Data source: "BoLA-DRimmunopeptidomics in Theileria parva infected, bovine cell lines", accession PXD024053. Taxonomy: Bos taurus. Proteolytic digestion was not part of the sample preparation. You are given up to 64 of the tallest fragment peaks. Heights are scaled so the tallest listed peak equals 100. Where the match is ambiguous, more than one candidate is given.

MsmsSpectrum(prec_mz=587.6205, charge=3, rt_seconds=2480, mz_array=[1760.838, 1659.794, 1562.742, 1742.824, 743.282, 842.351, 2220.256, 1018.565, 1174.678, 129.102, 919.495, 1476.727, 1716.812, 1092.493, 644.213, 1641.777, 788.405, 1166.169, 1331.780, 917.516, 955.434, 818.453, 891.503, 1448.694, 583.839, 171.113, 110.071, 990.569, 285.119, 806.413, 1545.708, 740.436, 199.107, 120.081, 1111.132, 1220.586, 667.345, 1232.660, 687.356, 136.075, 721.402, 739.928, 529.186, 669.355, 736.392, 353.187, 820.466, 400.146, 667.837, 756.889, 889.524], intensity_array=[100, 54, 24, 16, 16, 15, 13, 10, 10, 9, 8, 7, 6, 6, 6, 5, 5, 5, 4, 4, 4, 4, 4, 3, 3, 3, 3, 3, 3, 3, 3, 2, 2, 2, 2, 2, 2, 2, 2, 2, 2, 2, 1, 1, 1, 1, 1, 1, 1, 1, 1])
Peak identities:
* 285.119 = y2 +HE
* 400.146 = y3 +D
* 529.186 = y4 +E
* 644.213 = y5 +D
* 743.282 = y6 +V
* 842.351 = y7 +V
* 955.434 = y8 +L
* 1092.493 = y9 +H
* 1220.586 = y10 +K
* 667.345 = y11^2+ +L
* 1448.694 = y12 +D
* 1562.742 = y13 +N
* 1659.794 = y14 +P
* 199.107 = b2 +TP
* 669.355 = b6
* 806.413 = b7 +H
* 919.495 = b8 +L
* 1018.565 = b9 +V
* 1232.660 = b11 +VD
* 1476.727 = b13 +ED
* 1545.708 = y13-NH3
* 1641.777 = y14-H2O
* 788.405 = b7-H2O
* 171.113 = a2
* 891.503 = a8
* 990.569 = a9
* 1760.838 = precursor
* 110.071 = H immonium
Suggested sequence: TPNDLKHLVVDEDHE
Match confidence: very strong, 99%
Calculated monoisotopic mass: 1759.8377 Da
Mass error: +1.1 ppm
Bonds covered: 13 of 14
Species: Bos taurus
Observed mass: 1759.840 Da